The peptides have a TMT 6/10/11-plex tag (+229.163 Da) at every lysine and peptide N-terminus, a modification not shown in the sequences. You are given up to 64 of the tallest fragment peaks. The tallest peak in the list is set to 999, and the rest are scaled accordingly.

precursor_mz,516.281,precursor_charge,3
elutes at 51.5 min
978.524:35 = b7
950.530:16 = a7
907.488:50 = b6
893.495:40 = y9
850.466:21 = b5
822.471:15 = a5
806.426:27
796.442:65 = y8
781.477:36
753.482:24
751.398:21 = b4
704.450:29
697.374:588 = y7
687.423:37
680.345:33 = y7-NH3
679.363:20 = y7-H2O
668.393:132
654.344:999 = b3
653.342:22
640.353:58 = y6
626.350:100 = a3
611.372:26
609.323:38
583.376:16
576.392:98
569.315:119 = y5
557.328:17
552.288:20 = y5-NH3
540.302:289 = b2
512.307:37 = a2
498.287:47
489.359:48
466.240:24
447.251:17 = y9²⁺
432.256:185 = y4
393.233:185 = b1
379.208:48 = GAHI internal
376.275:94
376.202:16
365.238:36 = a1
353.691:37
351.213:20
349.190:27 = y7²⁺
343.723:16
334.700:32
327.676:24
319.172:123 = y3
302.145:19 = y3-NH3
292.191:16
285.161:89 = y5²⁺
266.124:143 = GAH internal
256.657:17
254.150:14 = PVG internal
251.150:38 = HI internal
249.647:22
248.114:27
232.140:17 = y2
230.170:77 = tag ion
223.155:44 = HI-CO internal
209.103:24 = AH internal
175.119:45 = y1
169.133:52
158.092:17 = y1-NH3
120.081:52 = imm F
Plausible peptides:
- YFNPVGAHISGR (99%)
PTMs: only the fixed ones
Elemental formula: C68[13C]4H108N19[15N]O18
Monoisotopic mass: 1545.8255 Da
Share of listed intensity explained: 79%
Backbone bonds with an ion: 11 of 11
Source protein: UDP-glucose 4-epimerase (Gale, Q9W0P5)
Protein positions: 186-197
Species: Drosophila melanogaster
Measured neutral mass: 1545.821 Da

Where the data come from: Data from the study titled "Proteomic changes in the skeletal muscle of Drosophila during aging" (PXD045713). Organism: Drosophila melanogaster. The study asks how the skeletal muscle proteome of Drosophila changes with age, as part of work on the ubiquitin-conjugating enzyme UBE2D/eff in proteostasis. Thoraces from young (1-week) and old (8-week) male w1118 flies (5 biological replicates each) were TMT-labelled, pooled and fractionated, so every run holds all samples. Sample conditions: run type: fraction series; strain: w1118; material: thorax (skeletal muscle), male; mixed conditions: age 1 week and 8 weeks; fraction: 5. Peptides were produced with trypsin as the protease. Instrument: Orbitrap Fusion; fragmentation: HCD.